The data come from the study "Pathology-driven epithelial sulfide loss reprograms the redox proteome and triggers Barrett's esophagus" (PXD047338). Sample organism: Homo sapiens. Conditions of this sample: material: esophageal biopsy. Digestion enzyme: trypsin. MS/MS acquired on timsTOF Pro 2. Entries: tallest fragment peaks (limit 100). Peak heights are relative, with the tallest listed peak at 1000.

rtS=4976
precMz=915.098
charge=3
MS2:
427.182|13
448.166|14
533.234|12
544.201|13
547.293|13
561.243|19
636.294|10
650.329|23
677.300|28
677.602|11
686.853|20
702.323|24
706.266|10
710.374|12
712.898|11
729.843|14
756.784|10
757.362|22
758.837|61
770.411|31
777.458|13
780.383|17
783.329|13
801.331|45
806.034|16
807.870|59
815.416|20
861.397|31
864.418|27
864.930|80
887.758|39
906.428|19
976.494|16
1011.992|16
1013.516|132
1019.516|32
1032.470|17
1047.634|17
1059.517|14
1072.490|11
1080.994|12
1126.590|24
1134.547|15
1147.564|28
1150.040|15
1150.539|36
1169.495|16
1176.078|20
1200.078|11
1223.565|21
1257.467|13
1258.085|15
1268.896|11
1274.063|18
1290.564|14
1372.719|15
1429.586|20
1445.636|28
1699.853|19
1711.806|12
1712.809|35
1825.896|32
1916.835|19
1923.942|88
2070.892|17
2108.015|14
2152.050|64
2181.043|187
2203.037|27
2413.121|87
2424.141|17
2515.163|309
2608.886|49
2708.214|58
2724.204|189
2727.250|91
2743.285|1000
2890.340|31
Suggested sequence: EVTDM(+15.99)NLNVINEGGIDKLGEYM(+15.99)EK
Confidence: strong
Mods: oxidation on M5 and oxidation on M22; Molecular formula: C115H187N29O44S2; Monoisotopic mass: 2742.2728 Da; Taxon: Homo sapiens; Order not fixed by the main ion series: E1-V2, T3-D4, L7-V9, I10-G13, G14-D16, K17-K24
Labelled peaks: b4-18 at 427.182, b6 at 706.266, b7-18 at 801.331, y8 at 1013.516, y18^2 at 1019.516, b9 at 1032.470, y20^2 at 1150.040, y20^2 iso1 at 1150.539, y22^2 at 1258.085, b23-17^2 at 1290.564, b13 at 1445.636, y15 at 1711.806, b16-18 at 1712.809, y19 at 2152.050, y22 at 2515.163, precursor at 2743.285